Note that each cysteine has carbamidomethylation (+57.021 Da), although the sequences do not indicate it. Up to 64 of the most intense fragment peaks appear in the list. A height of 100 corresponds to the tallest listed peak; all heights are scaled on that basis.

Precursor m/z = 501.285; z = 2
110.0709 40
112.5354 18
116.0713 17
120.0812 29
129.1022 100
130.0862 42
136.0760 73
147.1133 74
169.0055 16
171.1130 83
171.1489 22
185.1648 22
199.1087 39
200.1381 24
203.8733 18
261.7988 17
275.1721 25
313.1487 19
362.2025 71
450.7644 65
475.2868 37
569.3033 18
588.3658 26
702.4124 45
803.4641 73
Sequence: TPTNIISQK
Confidence: 0.99
Modified residues: none | Molecular formula: C43H76N12O15 | Share of listed intensity explained: 69% | Backbone bonds with an ion: 8 of 8 | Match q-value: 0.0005 | Observed mass: 1000.555 Da
Fragment matches:
ion	m/z
y1-H2O	129.10
y1-NH3	130.09
y1	147.11
a2	171.11
b2	199.11
y2	275.17
int. PTN	313.15
y3	362.20
y8++	450.76
y4	475.29
y5	588.37
y6	702.41
y7	803.46

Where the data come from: Conditions of this sample: organism: Plasmodium falciparum. Proteins were subjected to digestion with trypsin. Fragmentation type: HCD.